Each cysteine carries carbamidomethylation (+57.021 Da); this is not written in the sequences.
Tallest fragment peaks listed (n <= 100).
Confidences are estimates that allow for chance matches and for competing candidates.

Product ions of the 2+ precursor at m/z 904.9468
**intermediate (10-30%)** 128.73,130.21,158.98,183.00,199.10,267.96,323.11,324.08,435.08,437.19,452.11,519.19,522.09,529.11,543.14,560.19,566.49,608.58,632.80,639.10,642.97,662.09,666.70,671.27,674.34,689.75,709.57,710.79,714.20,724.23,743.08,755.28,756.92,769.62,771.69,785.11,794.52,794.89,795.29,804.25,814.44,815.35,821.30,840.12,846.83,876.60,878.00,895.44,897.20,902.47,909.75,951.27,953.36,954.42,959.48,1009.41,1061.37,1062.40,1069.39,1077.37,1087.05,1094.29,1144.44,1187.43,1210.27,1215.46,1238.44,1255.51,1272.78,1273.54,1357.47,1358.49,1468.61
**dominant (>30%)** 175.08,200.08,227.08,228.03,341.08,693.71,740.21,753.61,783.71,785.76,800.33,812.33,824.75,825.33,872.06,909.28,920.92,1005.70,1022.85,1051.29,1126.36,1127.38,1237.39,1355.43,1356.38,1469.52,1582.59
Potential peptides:
* QVLITQGDEGMSLFDR, 0.98
PTMs: none
Molecular formula: C77H125N21O27S
Mass error: +0.9 ppm
Taxon: Trichodesmium erythraeum
Precursor neutral mass: 1807.879 Da
Labelled peaks: 175.08 y1 | 200.08 a2 | 228.03 b2 | 323.11 b3-H2O | 341.08 b3 | 437.19 b4-NH3 or y3 | 740.21 b7 | 825.33 y7 | 954.42 y8 | 1069.39 y9 | 1126.36 y10 | 1127.38 y10 isotope | 1144.44 a11 | 1355.43 y12 | 1356.38 y12 isotope | 1468.61 y13

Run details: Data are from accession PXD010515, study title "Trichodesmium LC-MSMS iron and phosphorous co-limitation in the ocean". The sample comes from Trichodesmium erythraeum IMS101. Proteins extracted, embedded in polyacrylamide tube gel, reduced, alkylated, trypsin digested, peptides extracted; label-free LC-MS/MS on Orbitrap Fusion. The sample: strain: IMS101. Proteins were proteolysed with trypsin. Data acquired on Orbitrap Fusion. Fragment m/z values are accurate only to about 0.5.